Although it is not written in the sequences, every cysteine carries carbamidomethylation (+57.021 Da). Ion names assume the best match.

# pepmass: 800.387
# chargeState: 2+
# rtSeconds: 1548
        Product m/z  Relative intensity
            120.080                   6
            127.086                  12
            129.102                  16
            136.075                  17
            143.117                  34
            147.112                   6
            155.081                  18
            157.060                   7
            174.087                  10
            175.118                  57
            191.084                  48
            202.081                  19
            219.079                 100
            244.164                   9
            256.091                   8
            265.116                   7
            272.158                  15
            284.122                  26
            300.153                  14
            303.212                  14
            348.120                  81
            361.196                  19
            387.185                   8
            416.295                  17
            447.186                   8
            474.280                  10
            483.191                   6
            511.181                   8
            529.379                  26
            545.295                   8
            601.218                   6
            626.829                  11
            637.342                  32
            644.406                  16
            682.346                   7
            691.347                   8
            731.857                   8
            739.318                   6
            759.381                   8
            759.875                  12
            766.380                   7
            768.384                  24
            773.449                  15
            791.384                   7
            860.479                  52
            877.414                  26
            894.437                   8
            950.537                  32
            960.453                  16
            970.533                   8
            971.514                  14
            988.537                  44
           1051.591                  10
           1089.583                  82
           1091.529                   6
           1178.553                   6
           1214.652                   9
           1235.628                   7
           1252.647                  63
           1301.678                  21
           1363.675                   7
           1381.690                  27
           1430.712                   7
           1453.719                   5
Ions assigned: y1 (175.118), y2 (303.212), y3 (416.295), y4 (529.379), y5 (644.406), y6 (773.449), y7 (860.479), y8 (988.537), y9 (1089.583), y9^2+ (545.295), y10 (1252.647), y10^2+ (626.829), y11 (1381.690), y11^2+ (691.347), b2 (219.079), b3 (348.120), b4 (511.181), y8-H2O (970.533), y8-NH3 (971.514), y10-NH3 (1235.628), y11-H2O (1363.675), y11-H2O^2+ (682.346), b2-CH4SO (155.081), b3-CH4SO (284.122), b4-CH4SO (447.186), a2 (191.084), a4 (483.191), precursor-CH4SO^2+ (768.384), precursor-H2O^2+ (791.384), internal-YT (265.116), Y immonium (136.075)
Peptide: M[+15.9949]AEYTQSEDIIKR (confidence 99%)
PTMs: oxidation on M1; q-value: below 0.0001; Protein: Transketolase (PTTT1_LOCUS46362, A0A8J9SVE5); Protein positions: 211-223; Neutral mass: 1598.759 Da; Order taken from the database: M1-A2

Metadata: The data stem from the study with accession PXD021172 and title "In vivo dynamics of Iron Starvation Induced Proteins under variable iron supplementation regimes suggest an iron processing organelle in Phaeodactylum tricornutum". The biological source of the sample is Phaeodactylum tricornutum. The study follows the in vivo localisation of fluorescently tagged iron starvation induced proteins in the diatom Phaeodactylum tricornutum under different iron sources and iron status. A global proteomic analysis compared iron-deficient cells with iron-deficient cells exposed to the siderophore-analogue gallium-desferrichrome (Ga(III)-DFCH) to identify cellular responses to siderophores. Digested with trypsin. The instrument used was Q Exactive Plus.